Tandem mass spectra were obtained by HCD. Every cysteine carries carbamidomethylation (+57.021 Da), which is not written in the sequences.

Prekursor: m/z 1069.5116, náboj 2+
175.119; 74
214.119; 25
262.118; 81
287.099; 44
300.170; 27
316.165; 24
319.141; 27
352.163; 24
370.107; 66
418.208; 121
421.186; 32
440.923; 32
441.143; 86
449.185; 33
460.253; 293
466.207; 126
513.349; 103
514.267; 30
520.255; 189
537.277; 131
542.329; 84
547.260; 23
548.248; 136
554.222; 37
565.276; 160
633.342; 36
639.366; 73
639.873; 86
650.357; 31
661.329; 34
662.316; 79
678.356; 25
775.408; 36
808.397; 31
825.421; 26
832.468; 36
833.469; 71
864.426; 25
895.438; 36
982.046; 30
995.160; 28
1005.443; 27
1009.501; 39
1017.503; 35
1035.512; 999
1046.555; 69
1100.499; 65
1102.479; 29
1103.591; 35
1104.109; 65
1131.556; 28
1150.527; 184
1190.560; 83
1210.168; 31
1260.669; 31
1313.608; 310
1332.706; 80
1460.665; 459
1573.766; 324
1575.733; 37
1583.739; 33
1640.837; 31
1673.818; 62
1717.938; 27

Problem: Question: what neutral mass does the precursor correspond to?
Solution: Multiplying (m/z − 1.00728) by 2 gives a neutral mass of 2137.009 Da.

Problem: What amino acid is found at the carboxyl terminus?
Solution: R, arginine.

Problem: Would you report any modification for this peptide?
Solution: Nope.

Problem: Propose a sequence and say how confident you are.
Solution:
  FGFNVLFYDPYLSDGVER (confident)

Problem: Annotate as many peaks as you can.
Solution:
- y9, 1035.512
- y12, 1460.665
- y13, 1573.766
- y11, 1313.608
- y4, 460.253
- y10, 1150.527
- b5, 565.276
- b5-NH3, 548.248
- b4, 466.207
- int(GFNV), 418.208
- int(FN), 262.118
- y6, 662.316
- y1, 175.119
- y7, 775.408
- y9-H2O, 1017.503
- b6-NH3, 661.329
- b4-NH3, 449.185
- b7-NH3, 808.397
- int(GFN), 319.141
- b7, 825.421
- int(NV), 214.119
- b6, 678.356
- b3, 352.163
- b5-H2O, 547.260

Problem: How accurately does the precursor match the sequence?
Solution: The deviation from the calculated m/z of 1069.5151 is -3.3 ppm.